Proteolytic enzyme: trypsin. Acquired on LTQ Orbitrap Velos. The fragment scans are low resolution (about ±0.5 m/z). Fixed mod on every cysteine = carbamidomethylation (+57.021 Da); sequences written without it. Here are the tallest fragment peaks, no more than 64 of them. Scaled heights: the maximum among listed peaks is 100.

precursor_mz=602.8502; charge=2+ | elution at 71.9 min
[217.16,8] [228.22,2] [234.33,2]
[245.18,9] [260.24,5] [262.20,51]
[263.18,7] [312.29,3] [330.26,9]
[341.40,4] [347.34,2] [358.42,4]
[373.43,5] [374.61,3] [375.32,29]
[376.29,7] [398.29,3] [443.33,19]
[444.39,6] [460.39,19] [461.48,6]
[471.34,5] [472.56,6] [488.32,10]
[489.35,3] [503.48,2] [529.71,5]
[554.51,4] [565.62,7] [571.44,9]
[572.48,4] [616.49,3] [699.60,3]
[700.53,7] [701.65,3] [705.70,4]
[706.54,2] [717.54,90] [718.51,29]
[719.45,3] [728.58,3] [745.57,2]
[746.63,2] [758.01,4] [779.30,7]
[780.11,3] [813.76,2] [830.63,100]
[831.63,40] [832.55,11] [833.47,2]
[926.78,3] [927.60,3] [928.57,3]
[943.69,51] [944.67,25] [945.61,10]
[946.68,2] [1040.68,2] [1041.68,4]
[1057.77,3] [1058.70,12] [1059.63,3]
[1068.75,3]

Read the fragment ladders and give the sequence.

In neutral form, the 2+ precursor at m/z 602.8502 has a mass of 1203.686 Da.

Reading from the C-terminal end, the y series starts at water plus a proton (19.018):
y2 260.24: +241.22 = a mass that would fit K/Q + L/I
y3 373.43: +113.19 = L/I
y4 460.39: +86.96 = S
y6 717.54: +257.15 = a mass that would fit A + W, or C(+57.02) + P, or E + K/Q, or R + T
y7 830.63: +113.09 = L/I
y8 943.69: +113.06 = L/I
y9 1057.77: +114.08 = N
Last y ion to whole peptide (MH+): 146.92 = F

With a proton (1.007) as the starting point, the b ladder from the N-terminus reads:
b2 262.20: +261.19 = a mass that would fit C(+57.02) + T, or F + N, or M(+15.99) + N
b3 375.32: +113.12 = L/I
b4 488.32: +113.00 = L/I
b5 616.49: +128.17 = K/Q
b6 745.57: +129.08 = E
b7 832.55: +86.98 = S
b8 945.61: +113.06 = L/I
b9 1058.70: +113.09 = L/I
Subtracting water and the last b ion from MH+: 127.98 = K/Q

The matched peptide reads FNILQESLIK and has a calculated mass of 1203.686 Da. The ladders do not distinguish L from I or K from Q.

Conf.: near certain, 99%
Fragment matches: y2 +IK (260.24); y3 +L (373.43); y4 +S (460.39); y6 +QE (717.54); y7 +L (830.63); y8 +I (943.69); y9 +N (1057.77); b2 +FN (262.20); b3 +I (375.32); b4 +L (488.32); b5 +Q (616.49); b6 +E (745.57); b7 +S (832.55); b8 +L (945.61); b9 +I (1058.70); y4-NH3 (443.33); y5-H2O (571.44); y6-H2O (699.60); y6-NH3 (700.53); b2-NH3 (245.18); b3-NH3 (358.42); b4-NH3 (471.34); b8-H2O (927.60); b8-NH3 (928.57); b9-NH3 (1041.68); a2 (234.33); a3 (347.34); b3 isotope (376.29); y4-NH3 isotope (444.39); y4 isotope (461.48); b4 isotope (489.35); y6-NH3 isotope (701.65); y6 isotope (718.51); y7 isotope (831.63); b7 isotope (833.47); y8 isotope (944.67); b8 isotope (946.68); b9 isotope (1059.63)